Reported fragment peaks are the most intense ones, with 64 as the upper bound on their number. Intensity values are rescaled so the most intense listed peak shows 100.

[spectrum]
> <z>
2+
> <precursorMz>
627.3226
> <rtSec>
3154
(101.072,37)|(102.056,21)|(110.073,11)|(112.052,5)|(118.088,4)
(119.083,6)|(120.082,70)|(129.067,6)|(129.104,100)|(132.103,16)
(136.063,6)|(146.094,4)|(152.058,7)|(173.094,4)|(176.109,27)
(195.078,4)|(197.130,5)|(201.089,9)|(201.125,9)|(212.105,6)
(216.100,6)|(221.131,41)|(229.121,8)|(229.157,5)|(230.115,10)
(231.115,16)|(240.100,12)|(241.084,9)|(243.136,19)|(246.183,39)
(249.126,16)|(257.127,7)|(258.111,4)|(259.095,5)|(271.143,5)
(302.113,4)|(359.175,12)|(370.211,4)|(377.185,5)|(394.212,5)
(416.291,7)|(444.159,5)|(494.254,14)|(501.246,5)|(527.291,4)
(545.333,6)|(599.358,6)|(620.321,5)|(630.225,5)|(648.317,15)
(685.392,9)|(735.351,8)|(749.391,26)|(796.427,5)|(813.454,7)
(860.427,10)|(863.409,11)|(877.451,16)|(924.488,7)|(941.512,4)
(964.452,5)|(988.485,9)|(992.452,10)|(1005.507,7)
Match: FTQQGM[Oxidation]EGIKV
Conf.: confident
Elemental formula: C54H88N14O18S | Theoretical neutral mass: 1252.6122 Da | Explained intensity: 48% | Bond coverage: 7 of 10 | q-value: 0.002 | Protein's organism: Homo sapiens | Measured neutral mass: 1252.631 Da | Order not fixed by the main ion series: F1-T2, G5-M6, G8-I9
Peak annotations: 101.07 is Imm-Q, 102.06 is Imm-E, 118.09 is y1+, 120.08 is Imm-F, 221.13 is a2+, 229.16 is y2-NH3+, 231.12 is b2-H2O+, 246.18 is y2+, 249.13 is b2+, 359.18 is b3-H2O+, 377.19 is b3+, 416.29 is y4+, 494.25 is y9-H2O++, 545.33 is y5+, 685.39 is y7-CH4SO+, 749.39 is y7+, 813.45 is y8-CH4SO+, 860.43 is y8-NH3+, 877.45 is y8+, 941.51 is y9-CH4SO+, 988.49 is y9-NH3+, 1005.51 is y9+

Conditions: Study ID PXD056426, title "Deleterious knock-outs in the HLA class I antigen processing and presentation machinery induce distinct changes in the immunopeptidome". The sample was obtained from Homo sapiens. Recorded for this sample: strain: HAP1; material: cultured cells; extract: HLA class I immunopeptides (W6/32 immunoprecipitation). The samples were not digested with a protease. Mass spectrometer Q Exactive HF, fragmentation HCD.